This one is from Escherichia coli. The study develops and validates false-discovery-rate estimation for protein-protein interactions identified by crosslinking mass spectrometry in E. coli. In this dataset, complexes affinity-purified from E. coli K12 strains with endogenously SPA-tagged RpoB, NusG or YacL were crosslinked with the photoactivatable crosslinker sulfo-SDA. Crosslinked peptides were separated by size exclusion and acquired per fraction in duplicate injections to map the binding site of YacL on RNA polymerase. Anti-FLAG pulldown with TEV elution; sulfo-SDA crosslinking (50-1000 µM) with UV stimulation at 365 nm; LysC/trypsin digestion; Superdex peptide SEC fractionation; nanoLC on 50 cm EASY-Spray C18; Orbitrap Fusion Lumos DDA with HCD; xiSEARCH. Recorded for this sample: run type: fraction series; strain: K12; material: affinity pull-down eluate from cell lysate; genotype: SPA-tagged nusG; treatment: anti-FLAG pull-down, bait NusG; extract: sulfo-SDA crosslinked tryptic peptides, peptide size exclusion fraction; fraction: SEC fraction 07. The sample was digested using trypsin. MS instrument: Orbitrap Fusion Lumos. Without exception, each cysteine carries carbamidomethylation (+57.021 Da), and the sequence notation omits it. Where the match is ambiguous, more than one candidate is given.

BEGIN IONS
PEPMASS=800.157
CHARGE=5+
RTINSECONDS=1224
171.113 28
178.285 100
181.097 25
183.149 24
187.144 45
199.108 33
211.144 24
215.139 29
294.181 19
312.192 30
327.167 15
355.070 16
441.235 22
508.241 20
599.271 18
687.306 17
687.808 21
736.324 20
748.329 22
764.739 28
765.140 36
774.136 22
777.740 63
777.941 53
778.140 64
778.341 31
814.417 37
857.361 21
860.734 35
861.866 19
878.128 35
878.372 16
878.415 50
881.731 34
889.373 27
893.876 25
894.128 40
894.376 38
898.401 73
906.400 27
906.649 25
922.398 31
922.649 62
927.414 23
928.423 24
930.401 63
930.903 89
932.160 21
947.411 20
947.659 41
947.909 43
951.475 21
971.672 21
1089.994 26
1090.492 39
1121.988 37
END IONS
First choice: IPTLEECDVCHGSGAKPGTQPQTCPTCHGSGQVQM(ox)R
Assignment confidence: probable
Modifications: oxidation on M35 | Formula: C160H258N52O58S5 | Matched intensity: 37% | Cleavages seen: 9 of 35 | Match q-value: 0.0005 | From protein: Chaperone protein DnaJ (dnaJ, Q8XA65) | Location: 138-173
Matched peaks: y8 = 878.42, y9(2+) = 508.24, y12(2+) = 687.31, y16(2+) = 930.40, y20(2+) = 1121.99, y20(3+) = 748.33, y25(3+) = 881.73, y26(3+) = 927.41, b2 = 211.14, b3 = 312.19, y8-CH4SO = 814.42, y9-CH4SO = 951.48, y16-CH4SO(2+) = 898.40, y20-CH4SO(2+) = 1089.99, b3-H2O = 294.18, a2 = 183.15, internal TQP = 327.17, internal PTLE = 441.24, y12(2+) iso1 = 687.81, y16(2+) iso1 = 930.90, y20-CH4SO(2+) iso1 = 1090.49